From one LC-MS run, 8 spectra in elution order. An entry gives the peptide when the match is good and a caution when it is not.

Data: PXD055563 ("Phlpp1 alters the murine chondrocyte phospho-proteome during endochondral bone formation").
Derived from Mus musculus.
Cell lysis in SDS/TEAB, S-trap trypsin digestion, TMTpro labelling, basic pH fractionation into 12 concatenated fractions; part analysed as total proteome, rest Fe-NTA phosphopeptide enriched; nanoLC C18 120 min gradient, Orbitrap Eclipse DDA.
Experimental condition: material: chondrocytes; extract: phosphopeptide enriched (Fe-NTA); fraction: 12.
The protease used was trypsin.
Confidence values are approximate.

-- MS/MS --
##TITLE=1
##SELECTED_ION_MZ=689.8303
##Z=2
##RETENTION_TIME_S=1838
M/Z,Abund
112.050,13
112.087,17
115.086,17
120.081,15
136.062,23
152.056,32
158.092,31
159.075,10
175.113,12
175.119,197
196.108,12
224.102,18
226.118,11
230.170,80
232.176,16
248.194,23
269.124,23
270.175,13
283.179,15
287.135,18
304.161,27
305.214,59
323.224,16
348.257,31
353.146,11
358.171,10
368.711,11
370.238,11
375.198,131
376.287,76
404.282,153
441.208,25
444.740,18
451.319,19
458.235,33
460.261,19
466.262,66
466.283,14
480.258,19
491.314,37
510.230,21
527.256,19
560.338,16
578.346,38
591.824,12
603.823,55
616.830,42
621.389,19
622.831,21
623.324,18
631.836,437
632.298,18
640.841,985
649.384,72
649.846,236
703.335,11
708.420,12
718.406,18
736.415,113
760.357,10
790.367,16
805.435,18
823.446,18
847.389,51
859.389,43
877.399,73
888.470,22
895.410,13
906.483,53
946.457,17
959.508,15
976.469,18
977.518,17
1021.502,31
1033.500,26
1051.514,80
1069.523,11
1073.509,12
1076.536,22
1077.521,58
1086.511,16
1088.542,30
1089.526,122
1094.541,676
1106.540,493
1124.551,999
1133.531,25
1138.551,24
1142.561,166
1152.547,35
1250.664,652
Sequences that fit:
  [TMTpro]-VSSASST[Phospho]AER (highly likely)
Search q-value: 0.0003
Source protein: Afadin (Afdn, Q9QZQ1)
Position in protein: 560-569
Measured neutral mass: 1377.646 Da
Annotation: 175.12: y(1); 304.16: y(2); 375.20: y(3); 404.28: b(1); 491.31: b(2); 578.35: b(3); 649.38: b(4); 736.42: b(5); 823.45: b(6); 158.09: y(1)-NH3; 287.14: y(2)-NH3; 358.17: y(3)-NH3; 458.24: y(4)-H3PO4; 632.30: y(6)-H3PO4; 703.34: y(7)-H3PO4; 790.37: y(8)-H3PO4; 877.40: y(9)-H3PO4; 560.34: b(3)-H2O; 718.41: b(5)-H2O; 805.44: b(6)-H2O; 906.48: b(7)-H3PO4; 977.52: b(8)-H3PO4; 376.29: a(1); 621.39: a(4); 708.42: a(5); 640.84: precursor-H3PO4++; 112.09: immonium R-NH3; 305.21: whole tag

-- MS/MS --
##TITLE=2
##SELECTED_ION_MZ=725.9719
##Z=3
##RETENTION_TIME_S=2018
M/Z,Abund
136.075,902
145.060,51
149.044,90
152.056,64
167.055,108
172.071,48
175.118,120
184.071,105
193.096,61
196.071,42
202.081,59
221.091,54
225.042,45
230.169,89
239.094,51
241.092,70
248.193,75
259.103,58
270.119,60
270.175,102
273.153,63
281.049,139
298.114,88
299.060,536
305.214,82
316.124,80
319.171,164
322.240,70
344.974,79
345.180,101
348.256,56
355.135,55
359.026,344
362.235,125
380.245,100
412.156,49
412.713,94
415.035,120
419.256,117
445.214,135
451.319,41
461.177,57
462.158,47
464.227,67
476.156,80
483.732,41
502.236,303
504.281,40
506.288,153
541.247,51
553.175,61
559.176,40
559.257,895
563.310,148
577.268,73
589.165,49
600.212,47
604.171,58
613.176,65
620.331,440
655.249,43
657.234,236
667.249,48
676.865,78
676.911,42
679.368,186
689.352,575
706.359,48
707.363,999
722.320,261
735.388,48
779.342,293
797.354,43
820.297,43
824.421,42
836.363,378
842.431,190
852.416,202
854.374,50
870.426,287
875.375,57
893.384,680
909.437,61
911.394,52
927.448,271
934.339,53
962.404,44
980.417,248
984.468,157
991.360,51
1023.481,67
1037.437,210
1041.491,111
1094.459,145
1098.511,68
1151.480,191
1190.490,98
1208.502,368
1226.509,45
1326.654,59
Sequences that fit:
  [TMTpro]-GGSGGSYGGGGSGGGYGGGS[Phospho]GSR (highly likely)
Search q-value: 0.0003
Source protein: Keratin, type I cytoskeletal 9 (KRT9, P35527)
Position in protein: 491-513
Measured neutral mass: 2174.894 Da
Annotation: 175.12: y(1); 319.17: y(3); 600.21: y(6); 657.23: y(7); 820.30: y(8); 934.34: y(10); 991.36: y(11); 362.24: b(1); 419.26: b(2); 506.29: b(3); 563.31: b(4); 620.33: b(5); 707.36: b(6); 870.43: b(7); 927.45: b(8); 984.47: b(9); 1041.49: b(10); 1098.51: b(11); 445.21: y(5)-H3PO4; 502.24: y(6)-H3PO4; 559.26: y(7)-H3PO4; 722.32: y(8)-H3PO4; 779.34: y(9)-H3PO4; 836.36: y(10)-H3PO4; 893.38: y(11)-H3PO4; 980.42: y(12)-H3PO4; 1037.44: y(13)-H3PO4; 1094.46: y(14)-H3PO4; 1151.48: y(15)-H3PO4; 1208.50: y(16)-H3PO4; 689.35: b(6)-H2O; 852.42: b(7)-H2O; 909.44: b(8)-H2O; 1023.48: b(10)-H2O; 679.37: a(6); 842.43: a(7); 145.06: int(GS); 172.07: int(GGG); 184.07: int(GSG-H2O); 193.10: int(YG-CO); 202.08: int(GSG); 221.09: int(YG); 259.10: int(GSGG); 136.08: immonium Y; 305.21: whole tag

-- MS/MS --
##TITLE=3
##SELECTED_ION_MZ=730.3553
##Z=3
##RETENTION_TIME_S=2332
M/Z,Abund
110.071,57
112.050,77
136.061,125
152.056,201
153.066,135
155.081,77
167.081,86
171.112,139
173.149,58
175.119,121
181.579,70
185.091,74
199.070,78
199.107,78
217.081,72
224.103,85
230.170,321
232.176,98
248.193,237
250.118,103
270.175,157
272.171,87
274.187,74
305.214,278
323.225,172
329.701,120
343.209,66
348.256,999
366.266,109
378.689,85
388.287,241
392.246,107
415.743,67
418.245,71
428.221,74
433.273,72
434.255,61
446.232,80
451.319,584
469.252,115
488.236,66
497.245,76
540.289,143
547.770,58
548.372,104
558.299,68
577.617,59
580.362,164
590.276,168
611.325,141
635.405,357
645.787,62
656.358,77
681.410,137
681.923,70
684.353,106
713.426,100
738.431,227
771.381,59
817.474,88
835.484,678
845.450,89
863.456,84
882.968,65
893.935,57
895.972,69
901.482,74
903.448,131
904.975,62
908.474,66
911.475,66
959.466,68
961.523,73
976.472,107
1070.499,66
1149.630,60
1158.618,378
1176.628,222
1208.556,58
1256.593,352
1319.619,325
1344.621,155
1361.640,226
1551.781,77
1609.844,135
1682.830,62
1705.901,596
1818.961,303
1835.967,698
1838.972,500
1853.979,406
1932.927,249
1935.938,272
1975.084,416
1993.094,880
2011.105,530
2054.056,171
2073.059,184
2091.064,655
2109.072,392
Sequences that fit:
  [TMTpro]-QRS[Phospho]ATTTGS[Phospho]PGTEK[TMTpro] (more likely than not)
  [TMTpro]-QRS[Phospho]ATT[Phospho]TGSPGTEK[TMTpro] (less likely)
  [TMTpro]-QRS[Phospho]ATTT[Phospho]GSPGTEK[TMTpro] (less likely)
Localization is not certain.
Source protein: Ral GTPase-activating protein subunit alpha-1 (Ralgapa1, Q6GYP7)
Position in protein: 731-744
Measured neutral mass: 2188.044 Da
Annotation, taking the likeliest candidate: 451.32: y(1); 580.36: y(2); 681.41: y(3); 738.43: y(4); 835.48: y(5); 418.25: y(5)++; 433.27: b(1); 378.69: b(3)++; 817.47: y(5)-H2O; 961.52: y(7)-H3PO4; 329.70: b(3)-H3PO4++; 415.74: b(5)-H3PO4++; 1256.59: b(9)-H3PO4; 305.21: whole tag

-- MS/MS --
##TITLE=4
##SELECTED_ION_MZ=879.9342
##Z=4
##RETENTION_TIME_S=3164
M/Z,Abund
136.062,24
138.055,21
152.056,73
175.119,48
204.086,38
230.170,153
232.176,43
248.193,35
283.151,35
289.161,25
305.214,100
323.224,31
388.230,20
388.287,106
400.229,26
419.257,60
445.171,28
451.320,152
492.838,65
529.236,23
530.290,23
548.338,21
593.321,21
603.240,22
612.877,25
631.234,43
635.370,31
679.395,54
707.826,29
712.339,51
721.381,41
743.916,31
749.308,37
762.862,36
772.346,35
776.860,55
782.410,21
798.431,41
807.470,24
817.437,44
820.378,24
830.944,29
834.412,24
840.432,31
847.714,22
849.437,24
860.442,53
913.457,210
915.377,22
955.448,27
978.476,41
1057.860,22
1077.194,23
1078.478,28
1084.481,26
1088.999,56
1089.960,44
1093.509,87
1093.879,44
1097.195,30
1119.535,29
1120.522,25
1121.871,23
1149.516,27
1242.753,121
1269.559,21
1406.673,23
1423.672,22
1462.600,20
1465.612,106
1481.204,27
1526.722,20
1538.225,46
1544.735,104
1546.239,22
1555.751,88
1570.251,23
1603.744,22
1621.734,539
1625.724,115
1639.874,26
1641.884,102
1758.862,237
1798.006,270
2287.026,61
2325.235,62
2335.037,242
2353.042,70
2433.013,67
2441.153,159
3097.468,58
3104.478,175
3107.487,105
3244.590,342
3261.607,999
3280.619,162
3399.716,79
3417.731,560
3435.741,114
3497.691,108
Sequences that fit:
  [TMTpro]-NSSQQEDSSRES[Phospho]PTLEDEETK[TMTpro]K[TMTpro] (highly likely)
Source protein: Remodeling and spacing factor 1 (Rsf1, E9PWW9)
Position in protein: 221-242
Measured neutral mass: 3515.708 Da
Annotation: 451.32: y(1); 492.84: y(3)++; 1242.75: y(5); 679.40: y(6)++; 743.92: y(7)++; 1798.01: y(10); 419.26: b(1); 593.32: b(3); 721.38: b(4); 849.44: b(5); 978.48: b(6); 1093.51: b(7); 1423.67: b(10); 712.34: b(10)++; 776.86: b(11)++; 612.88: y(5)-H2O++; 1621.73: b(12)-H3PO4; 1089.00: b(17)-H3PO4++; 1758.86: precursor++; 305.21: whole tag

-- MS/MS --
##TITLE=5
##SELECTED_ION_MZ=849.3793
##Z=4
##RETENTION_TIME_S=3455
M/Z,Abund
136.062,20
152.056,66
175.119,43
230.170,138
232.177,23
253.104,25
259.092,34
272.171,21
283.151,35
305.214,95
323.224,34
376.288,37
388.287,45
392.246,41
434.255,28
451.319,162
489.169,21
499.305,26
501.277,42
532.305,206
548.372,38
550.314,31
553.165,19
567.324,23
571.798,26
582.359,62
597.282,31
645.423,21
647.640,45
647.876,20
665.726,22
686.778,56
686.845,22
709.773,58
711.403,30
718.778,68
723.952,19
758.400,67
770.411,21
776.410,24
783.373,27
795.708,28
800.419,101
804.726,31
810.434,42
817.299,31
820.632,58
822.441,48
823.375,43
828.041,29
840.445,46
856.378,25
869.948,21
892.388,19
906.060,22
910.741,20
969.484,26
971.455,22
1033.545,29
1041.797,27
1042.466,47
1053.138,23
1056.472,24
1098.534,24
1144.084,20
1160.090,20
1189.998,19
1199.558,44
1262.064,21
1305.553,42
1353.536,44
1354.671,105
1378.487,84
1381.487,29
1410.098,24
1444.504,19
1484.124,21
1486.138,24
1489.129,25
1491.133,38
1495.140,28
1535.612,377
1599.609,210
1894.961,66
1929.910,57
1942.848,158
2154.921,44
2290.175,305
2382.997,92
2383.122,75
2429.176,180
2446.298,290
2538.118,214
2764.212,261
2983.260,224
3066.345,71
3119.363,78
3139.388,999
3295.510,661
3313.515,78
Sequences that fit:
  [TMTpro]-SAS[Phospho]PEPMRPDGREEDEEEEEEMK[TMTpro] (highly likely)
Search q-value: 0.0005
Measured neutral mass: 3393.488 Da
Annotation: 451.32: y(1); 582.36: y(2); 711.40: y(3); 840.45: y(4); 969.48: y(5); 1098.53: y(6); 1942.85: y(13); 2154.92: y(15); 392.25: b(1); 856.38: b(5); 822.44: y(4)-H2O; 532.31: b(3)-H3PO4; 758.40: b(5)-H3PO4; 571.80: b(8)-H3PO4++; 1354.67: b(10)-H3PO4; 305.21: whole tag

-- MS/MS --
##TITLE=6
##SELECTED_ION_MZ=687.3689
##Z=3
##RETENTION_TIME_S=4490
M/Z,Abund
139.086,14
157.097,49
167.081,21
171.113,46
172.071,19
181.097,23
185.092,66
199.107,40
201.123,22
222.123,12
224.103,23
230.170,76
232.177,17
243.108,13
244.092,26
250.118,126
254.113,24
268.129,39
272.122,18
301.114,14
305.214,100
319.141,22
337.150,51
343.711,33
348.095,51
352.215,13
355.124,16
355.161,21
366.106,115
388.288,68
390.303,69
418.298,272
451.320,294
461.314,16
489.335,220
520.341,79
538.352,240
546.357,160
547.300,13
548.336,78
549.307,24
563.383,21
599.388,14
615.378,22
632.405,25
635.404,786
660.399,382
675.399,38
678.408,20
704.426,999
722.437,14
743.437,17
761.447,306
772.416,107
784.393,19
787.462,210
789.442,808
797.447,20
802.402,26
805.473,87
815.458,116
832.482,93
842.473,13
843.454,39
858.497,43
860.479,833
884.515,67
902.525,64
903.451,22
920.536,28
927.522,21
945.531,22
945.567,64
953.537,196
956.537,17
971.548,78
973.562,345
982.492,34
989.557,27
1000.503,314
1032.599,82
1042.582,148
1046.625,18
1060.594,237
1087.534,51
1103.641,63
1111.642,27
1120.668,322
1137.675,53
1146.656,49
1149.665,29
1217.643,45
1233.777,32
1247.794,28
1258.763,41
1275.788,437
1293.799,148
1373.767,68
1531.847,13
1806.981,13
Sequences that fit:
  [TMTpro]-LAGNEALSPTS[Phospho]PSK[TMTpro] (almost certain)
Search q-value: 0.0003
Source protein: Proline and serine-rich protein 2 (Proser2, Q8C5R2)
Position in protein: 213-226
Measured neutral mass: 2059.085 Da
Annotation: 451.32: y(1); 538.35: y(2); 635.40: y(3); 802.40: y(4); 903.45: y(5); 1000.50: y(6); 1087.53: y(7); 418.30: b(1); 489.34: b(2); 546.36: b(3); 660.40: b(4); 789.44: b(5); 860.48: b(6); 973.56: b(7); 1060.59: b(8); 520.34: y(2)-H2O; 704.43: y(4)-H3PO4; 784.39: y(4)-H2O; 805.47: y(5)-H3PO4; 902.53: y(6)-H3PO4; 982.49: y(6)-H2O; 989.56: y(7)-H3PO4; 772.42: b(5)-NH3; 842.47: b(6)-H2O; 843.45: b(6)-NH3; 956.54: b(7)-NH3; 1042.58: b(8)-H2O; 390.30: a(1); 632.41: a(4); 761.45: a(5); 832.48: a(6); 945.57: a(7); 1032.60: a(8); 157.10: int(SP-CO); 167.08: int(SP-H2O); 171.11: int(PT-CO); 172.07: int(GN); 181.10: int(PT-H2O); 185.09: int(SP); 199.11: int(PT); 201.12: int(LS); 243.11: int(AGN); 244.09: int(NE); 301.11: int(GNE); 348.10: int(PTS[Phospho]-H2O); 366.11: int(PTS[Phospho]); 305.21: whole tag

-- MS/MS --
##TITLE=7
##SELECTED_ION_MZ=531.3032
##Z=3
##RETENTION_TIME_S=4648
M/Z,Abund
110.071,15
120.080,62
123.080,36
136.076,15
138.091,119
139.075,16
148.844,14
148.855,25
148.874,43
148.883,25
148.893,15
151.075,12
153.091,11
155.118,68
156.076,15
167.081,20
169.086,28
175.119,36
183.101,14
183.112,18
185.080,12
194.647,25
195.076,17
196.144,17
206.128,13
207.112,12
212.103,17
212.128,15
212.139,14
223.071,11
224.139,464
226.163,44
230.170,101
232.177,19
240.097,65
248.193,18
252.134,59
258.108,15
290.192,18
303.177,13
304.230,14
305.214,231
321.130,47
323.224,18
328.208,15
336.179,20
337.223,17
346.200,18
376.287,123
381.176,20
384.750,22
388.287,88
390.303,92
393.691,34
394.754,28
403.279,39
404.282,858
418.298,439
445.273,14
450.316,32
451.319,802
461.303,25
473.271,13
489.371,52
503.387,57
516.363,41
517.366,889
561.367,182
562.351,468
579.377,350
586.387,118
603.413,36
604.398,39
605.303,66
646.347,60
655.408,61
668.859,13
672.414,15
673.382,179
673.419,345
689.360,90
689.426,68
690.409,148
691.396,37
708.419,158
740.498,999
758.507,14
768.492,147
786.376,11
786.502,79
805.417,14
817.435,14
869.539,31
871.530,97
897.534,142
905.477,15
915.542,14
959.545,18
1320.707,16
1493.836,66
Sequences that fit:
  [TMTpro]-VISS[Phospho]IEQK[TMTpro] (about even)
  [TMTpro]-VLSS[Phospho]IEQK[TMTpro] (less likely)
I/L variants: identical fragment masses.
Measured neutral mass: 1590.888 Da
Annotation, taking the likeliest candidate: 451.32: y(1); 226.16: y(1)++; 579.38: y(2); 290.19: y(2)++; 708.42: y(3); 404.28: b(1); 517.37: b(2); 604.40: b(3); 561.37: y(2)-H2O; 562.35: y(2)-NH3; 690.41: y(3)-H2O; 691.40: y(3)-NH3; 346.20: y(3)-NH3++; 586.39: b(3)-H2O; 673.42: b(4)-H3PO4; 786.50: b(5)-H3PO4; 915.54: b(6)-H3PO4; 376.29: a(1); 489.37: a(2); 240.10: int(EQ-H2O); 258.11: int(EQ); 305.21: whole tag

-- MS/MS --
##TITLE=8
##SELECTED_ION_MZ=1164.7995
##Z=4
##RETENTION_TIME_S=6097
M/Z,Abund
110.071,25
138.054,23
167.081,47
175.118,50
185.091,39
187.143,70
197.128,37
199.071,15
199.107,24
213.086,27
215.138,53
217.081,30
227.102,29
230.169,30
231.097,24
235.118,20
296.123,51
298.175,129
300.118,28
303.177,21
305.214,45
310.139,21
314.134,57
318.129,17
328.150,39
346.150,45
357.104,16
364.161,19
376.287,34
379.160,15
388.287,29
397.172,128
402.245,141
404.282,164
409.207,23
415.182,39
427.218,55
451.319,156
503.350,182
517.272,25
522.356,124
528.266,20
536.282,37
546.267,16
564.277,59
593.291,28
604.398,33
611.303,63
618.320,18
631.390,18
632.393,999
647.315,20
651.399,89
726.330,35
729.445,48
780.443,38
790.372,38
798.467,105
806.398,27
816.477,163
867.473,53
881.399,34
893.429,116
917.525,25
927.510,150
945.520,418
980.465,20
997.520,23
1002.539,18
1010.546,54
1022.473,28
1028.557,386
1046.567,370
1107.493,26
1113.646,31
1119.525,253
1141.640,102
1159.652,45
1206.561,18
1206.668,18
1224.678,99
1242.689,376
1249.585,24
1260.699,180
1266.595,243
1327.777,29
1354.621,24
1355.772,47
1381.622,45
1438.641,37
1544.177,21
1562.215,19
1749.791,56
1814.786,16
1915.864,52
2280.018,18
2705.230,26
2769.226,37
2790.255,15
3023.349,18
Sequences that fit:
  [TMTpro]-VVEPSETLTIVSETPTEVHPEPS[Phospho]PSTM[Oxidation]DFPESSTTDVQR (about even)
  [TMTpro]-VVEPSETLTIVSETPTEVHPEPSPS[Phospho]TM[Oxidation]DFPESSTTDVQR (less likely)
  [TMTpro]-VVEPSETLTIVSET[Phospho]PTEVHPEPSPSTM[Oxidation]DFPESSTTDVQR (less likely)
  [TMTpro]-VVEPSETLTIVSETPTEVHPEPSPST[Phospho]M[Oxidation]DFPESSTTDVQR (less likely)
Localization is not certain.
Source protein: Protein SON (Son, Q9QX47)
Position in protein: 295-333
Measured neutral mass: 4655.169 Da
Annotation, taking the likeliest candidate: 175.12: y(1); 303.18: y(2); 402.25: y(3); 517.27: y(4); 618.32: y(5); 806.40: y(7); 893.43: y(8); 1022.47: y(9); 1119.53: y(10); 1266.60: y(11); 1381.62: y(12); 404.28: b(1); 503.35: b(2); 632.39: b(3); 729.45: b(4); 816.48: b(5); 945.52: b(6); 1046.57: b(7); 1159.65: b(8); 1260.70: b(9); 1749.79: y(16)-CH4SO; 2769.23: y(25)-H3PO4; 798.47: b(5)-H2O; 927.51: b(6)-H2O; 1028.56: b(7)-H2O; 1141.64: b(8)-H2O; 1242.69: b(9)-H2O; 1355.77: b(10)-H2O; 376.29: a(1); 604.40: a(3); 917.53: a(6); 167.08: int(PS-H2O); 185.09: int(PS); 187.14: int(TL-CO); 197.13: int(TL-H2O); 199.07: int(SE-H2O); 199.11: int(TP); 213.09: int(ET-H2O); 215.14: int(TL); 217.08: int(SE); 227.10: int(EP); 231.10: int(ET); 235.12: int(HP); 296.12: int(EPS-H2O); 300.12: int(SET-H2O); 310.14: int(ETP-H2O); 314.13: int(EPS); 318.13: int(SET); 328.15: int(ETP); 346.15: int(HPE-H2O); 364.16: int(HPE); 415.18: int(PSET); 427.22: int(PTEV); 528.27: int(PSETL); 564.28: int(PTEVH); 110.07: immonium H; 305.21: whole tag